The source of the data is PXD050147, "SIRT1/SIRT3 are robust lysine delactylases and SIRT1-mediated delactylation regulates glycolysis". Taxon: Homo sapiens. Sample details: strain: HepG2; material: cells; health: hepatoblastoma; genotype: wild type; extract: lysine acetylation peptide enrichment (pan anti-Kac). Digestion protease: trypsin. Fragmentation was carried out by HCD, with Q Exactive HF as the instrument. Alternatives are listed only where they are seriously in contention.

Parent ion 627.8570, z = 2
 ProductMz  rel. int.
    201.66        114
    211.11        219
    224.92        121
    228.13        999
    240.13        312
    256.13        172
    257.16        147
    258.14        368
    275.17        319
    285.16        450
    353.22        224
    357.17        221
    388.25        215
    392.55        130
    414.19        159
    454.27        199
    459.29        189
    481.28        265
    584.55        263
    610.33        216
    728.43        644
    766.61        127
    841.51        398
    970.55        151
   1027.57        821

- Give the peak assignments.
  275.17 → y2
388.25 → y3
459.29 → y4
728.43 → y7
841.51 → y8
970.55 → y9
1027.57 → y10
228.13 → b2
285.16 → b3
414.19 → b4
258.14 → y2-NH3
211.11 → b2-NH3
257.16 → a3
240.13 → internal PAA
353.22 → internal PAAI
357.17 → internal K[Acetyl]GE
481.28 → internal PAAIQ

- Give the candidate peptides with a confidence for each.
  GK[Acetyl]GEITPAAIQK, 98%

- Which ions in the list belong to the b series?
  b2, b3 and b4.

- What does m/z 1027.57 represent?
  mz=1027.57; ion=y10; description=the last 10 residues (GEITPAAIQK), charge 1+